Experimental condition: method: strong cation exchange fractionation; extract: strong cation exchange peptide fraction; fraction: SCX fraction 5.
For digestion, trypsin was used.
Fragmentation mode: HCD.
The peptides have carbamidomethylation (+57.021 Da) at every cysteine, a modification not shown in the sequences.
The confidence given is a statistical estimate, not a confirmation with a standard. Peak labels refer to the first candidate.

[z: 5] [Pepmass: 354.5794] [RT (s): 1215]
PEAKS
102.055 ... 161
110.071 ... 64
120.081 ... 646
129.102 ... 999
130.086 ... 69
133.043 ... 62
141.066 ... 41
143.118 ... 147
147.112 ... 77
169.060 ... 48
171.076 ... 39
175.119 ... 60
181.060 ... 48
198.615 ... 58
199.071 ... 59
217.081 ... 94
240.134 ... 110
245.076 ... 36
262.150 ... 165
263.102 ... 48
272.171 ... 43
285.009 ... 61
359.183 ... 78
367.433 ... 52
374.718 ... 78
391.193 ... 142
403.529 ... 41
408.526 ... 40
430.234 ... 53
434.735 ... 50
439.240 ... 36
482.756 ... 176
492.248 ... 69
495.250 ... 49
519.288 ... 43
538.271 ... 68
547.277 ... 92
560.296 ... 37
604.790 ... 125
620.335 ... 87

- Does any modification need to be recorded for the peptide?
  No reportable modification.

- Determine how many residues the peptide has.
  The peptide has 15 residues.

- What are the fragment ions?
    102.055 a1
  120.081 immonium F
  169.060 b2-H2O
  175.119 y1
  198.615 b4-H2O²⁺
  199.071 internal-ES-H2O
  217.081 internal-ES
  245.076 internal-DE
  262.150 y2
  263.102 internal-FD
  374.718 y6²⁺
  391.193 y3
  403.529 y10³⁺
  430.234 y7-H2O²⁺
  439.240 y7²⁺
  482.756 y8²⁺
  495.250 y12³⁺
  519.288 y4
  538.271 y9-H2O²⁺
  547.277 y9²⁺
  604.790 y10²⁺
  620.335 y5

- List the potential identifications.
  EGVKFDESEKTKESR
Assignment confidence: very high

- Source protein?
  Endoplasmin (HSP90B1, P14625), residues 594 to 608.

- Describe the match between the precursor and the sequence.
  Error -1.9 ppm vs. calculated m/z 354.5801.

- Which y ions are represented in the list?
  y1, y2, y3, y4, y5, y6, y7, y8, y9, y10 and y12.

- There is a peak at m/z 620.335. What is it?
  The peak at m/z 620.335 is the ion y5, which here means the last 5 residues (TKESR), charge 1+.